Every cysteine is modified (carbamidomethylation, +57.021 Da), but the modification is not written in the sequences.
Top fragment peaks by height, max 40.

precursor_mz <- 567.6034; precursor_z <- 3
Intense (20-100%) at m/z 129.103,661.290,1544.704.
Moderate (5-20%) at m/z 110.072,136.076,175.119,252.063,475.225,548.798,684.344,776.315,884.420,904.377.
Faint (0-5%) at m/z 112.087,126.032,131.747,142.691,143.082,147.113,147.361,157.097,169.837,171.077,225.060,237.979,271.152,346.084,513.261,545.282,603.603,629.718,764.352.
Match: GVGGRP[Oxidation]GSIGADGENGER
Match confidence: very low
Measured neutral mass: 1699.788 Da
Ions assigned: 112.087 immonium R-NH3, 129.103 a2, 143.082 internal P[Oxidation]G-CO, 157.097 b2, 171.077 internal P[Oxidation]G, 175.119 y1, 271.152 internal GGR, 475.225 y4, 661.290 y6, 684.344 b8, 776.315 y7, 904.377 y9, 1544.704 y16

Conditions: Sample organism: Exaiptasia diaphana. Conditions of this sample: material: whole anemones; extract: TiO2 phosphopeptide enrichment after high pH fractionation. Digestion: trypsin. Peaks come from MaxQuant's processed lists, in which most multiply charged fragments are given as 1+.